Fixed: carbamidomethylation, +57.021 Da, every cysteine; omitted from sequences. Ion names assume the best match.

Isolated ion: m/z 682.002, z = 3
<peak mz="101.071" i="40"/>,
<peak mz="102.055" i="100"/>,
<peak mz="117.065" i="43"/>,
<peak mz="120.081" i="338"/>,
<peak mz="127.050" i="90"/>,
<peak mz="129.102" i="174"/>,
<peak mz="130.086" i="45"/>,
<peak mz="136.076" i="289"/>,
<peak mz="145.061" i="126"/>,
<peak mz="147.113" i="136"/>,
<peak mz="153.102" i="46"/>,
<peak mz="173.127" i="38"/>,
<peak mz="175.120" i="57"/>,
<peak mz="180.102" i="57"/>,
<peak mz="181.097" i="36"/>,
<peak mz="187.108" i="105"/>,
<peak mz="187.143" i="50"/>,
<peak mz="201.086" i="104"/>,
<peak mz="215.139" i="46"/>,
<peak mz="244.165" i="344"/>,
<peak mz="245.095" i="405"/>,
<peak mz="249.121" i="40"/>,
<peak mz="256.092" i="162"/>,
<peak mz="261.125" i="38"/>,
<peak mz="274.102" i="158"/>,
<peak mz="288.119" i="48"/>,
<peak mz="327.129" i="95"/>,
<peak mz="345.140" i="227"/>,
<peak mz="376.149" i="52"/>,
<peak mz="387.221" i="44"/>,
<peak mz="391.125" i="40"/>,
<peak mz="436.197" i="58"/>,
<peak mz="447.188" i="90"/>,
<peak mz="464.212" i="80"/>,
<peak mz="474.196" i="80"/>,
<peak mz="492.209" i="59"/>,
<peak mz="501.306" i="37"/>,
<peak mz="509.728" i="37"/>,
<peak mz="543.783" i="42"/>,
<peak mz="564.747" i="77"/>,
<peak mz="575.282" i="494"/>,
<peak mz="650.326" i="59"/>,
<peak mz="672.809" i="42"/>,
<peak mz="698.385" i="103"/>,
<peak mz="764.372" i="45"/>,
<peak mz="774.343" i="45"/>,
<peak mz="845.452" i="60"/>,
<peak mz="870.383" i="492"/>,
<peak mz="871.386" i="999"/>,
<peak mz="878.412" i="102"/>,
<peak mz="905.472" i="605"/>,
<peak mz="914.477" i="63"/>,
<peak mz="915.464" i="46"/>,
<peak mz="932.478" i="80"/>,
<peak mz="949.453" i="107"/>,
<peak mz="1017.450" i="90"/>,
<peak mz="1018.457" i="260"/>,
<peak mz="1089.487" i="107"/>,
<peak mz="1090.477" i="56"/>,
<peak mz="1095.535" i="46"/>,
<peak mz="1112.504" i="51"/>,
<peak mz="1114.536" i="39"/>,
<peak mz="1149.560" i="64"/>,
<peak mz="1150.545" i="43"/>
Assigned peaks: 101.071: Imm-Q | 102.055: Imm-E | 120.081: Imm-F | 129.102: y1-H2O | 130.086: y1-NH3 | 136.076: Imm-Y | 147.113: y1 | 244.165: y2 | 575.282: b10-NH3^2+ | 698.385: b6 | 764.372: y6 | 845.452: b7 | 878.412: y7 | 914.477: b8-H2O | 915.464: b8-NH3 | 932.478: b8 | 949.453: y8 | 1095.535: b9 | 1112.504: y9 | 1149.560: b10-NH3
Candidate sequences:
1. KALQEQFSYANEMM[Oxidation]IPK [50%]
2. KALQEQFSYANEM[Oxidation]MIPK [50%]
The site of the modification is ambiguous.
Probable co-eluting peptide: GSEAFPMCSTFK, 2+, precursor 681.30. Ions: 145.061: b2 | 274.102: b3 | 345.140: b4 | 492.209: b5 | 870.383: y7 | 1017.450: y8

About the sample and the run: Proteins were digested with trypsin. MS2 spectra: HCD, acquired on Orbitrap Exploris 480.